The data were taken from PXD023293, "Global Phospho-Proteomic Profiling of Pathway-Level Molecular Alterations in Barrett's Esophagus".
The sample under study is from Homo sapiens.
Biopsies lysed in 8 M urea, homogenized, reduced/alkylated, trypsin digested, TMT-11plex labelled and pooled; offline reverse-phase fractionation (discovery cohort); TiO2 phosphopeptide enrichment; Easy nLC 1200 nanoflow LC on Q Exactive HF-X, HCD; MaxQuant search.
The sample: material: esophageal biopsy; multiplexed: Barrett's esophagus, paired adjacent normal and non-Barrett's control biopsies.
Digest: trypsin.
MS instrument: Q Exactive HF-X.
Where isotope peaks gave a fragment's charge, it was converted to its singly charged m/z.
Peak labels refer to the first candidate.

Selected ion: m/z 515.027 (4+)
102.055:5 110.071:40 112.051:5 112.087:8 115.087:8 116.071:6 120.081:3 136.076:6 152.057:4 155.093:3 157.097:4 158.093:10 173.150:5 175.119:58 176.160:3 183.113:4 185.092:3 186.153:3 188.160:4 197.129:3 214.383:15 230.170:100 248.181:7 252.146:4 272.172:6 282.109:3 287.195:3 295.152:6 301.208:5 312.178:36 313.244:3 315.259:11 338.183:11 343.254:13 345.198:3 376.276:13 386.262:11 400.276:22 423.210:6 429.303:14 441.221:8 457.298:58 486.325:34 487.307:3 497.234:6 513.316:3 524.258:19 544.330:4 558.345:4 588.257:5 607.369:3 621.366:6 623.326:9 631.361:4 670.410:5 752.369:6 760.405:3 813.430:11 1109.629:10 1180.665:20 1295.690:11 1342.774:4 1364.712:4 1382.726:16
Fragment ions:
| m/z | ion |
|---|---|
| 175.119 | y1 |
| 312.178 | y2 |
| 441.221 | y3 |
| 588.257 | y4 |
| 343.254 | b1 |
| 400.276 | b2 |
| 457.298 | b3 |
| 813.430 | b7 |
| 621.366 | b9^2 |
| 158.093 | y1-NH3 |
| 295.152 | y2-NH3 |
| 423.210 | y3-H2O |
| 524.258 | y4-CH4SO |
| 623.326 | y5-CH4SO |
| 752.369 | y6-CH4SO |
| 1109.629 | y7-CH4SO |
| 1180.665 | y8-CH4SO |
| 1295.690 | y9-CH4SO |
| 1382.726 | y10-CH4SO |
| 315.259 | a1 |
| 429.303 | a3 |
| 157.097 | int. PS-CO |
| 185.092 | int. PS |
| 487.307 | int. K[TMT6plex]E |
| 544.330 | int. DAK[TMT6plex] |
| 558.345 | int. AK[TMT6plex]E |
| 631.361 | int. SDAK[TMT6plex] |
| 102.055 | imm(E) |
| 110.071 | imm(H) |
| 112.087 | imm(R-NH3) |
| 230.170 | tag ion |
Putative peptide: [TMT6plex]-LGGGPSDAK[TMT6plex]EVM[Oxidation]EHR (99%)
Chemical formula: C81[13C]8H147N23[15N]2O28S
Theoretical neutral mass: 2056.0777 Da
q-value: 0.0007
Taxon: Homo sapiens
Precursor neutral mass: 2056.079 Da
Residues whose order the peaks leave open: G4-D7, A8-K9, E10-V11